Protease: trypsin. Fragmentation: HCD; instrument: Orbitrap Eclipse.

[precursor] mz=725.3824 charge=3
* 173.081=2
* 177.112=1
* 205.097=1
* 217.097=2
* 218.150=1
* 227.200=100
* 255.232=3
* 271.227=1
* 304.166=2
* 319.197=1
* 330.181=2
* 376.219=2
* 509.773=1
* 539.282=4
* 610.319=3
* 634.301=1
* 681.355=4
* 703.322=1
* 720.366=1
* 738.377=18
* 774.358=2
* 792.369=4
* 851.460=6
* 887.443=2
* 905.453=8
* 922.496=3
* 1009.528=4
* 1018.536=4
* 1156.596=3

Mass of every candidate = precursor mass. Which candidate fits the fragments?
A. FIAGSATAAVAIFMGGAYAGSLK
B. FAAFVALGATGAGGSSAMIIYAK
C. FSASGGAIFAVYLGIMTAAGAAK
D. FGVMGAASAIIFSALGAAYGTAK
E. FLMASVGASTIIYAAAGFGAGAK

It's D: FGVMGAASAIIFSALGAAYGTAK.

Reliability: very high
Peak annotations:
b2 205.097
y2 218.150
b3 304.166
y3 319.197
y4 376.219
y5 539.282
y6 610.319
b7 634.301
y7 681.355
b8-H2O 703.322
y8-H2O 720.366
y8 738.377
b9-H2O 774.358
b9 792.369
y9 851.460
b10-H2O 887.443
b10 905.453
y10 922.496
y11 1009.528
b11 1018.536
y12 1156.596